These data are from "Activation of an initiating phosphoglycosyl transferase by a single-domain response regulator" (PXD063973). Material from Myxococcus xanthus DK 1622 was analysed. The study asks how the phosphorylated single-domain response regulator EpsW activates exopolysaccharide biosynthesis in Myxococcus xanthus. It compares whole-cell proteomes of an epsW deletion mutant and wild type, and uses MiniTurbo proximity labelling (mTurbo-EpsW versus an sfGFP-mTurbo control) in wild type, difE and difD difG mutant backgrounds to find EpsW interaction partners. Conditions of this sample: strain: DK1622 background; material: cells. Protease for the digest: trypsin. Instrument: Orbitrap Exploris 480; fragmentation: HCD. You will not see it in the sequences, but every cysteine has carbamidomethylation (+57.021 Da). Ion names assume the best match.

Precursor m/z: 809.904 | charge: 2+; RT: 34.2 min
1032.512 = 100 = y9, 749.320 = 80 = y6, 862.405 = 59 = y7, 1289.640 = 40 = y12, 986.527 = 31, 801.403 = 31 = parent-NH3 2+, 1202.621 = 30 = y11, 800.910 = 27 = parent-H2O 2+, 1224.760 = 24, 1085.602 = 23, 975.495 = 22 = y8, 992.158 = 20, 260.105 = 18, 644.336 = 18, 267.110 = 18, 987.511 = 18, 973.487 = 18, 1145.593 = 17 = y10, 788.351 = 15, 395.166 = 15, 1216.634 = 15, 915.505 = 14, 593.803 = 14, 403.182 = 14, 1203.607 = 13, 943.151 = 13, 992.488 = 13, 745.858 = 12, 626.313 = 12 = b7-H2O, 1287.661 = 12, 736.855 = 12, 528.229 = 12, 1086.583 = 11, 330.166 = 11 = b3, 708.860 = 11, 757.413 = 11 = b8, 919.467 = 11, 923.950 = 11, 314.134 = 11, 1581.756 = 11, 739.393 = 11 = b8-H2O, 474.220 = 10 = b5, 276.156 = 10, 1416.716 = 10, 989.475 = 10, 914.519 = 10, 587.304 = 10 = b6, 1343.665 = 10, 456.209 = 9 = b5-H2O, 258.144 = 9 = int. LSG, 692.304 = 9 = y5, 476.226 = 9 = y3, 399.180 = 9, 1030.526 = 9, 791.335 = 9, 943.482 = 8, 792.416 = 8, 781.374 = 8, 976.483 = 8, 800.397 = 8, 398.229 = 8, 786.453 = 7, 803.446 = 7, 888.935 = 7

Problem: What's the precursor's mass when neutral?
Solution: By the relation M = (m/z − 1.00728) × 2, M is 1617.793 Da.

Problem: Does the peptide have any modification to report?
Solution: The answer is no.

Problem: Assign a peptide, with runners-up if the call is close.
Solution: TDLSGLGLIGSEWDR, very high

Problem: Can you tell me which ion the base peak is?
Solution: m/z 1032.512 is y9: the last 9 residues (GLIGSEWDR), charge 1+.

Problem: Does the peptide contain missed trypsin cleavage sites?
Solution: The peptide contains none.

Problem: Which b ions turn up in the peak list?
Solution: b3, b5, b6 and b8.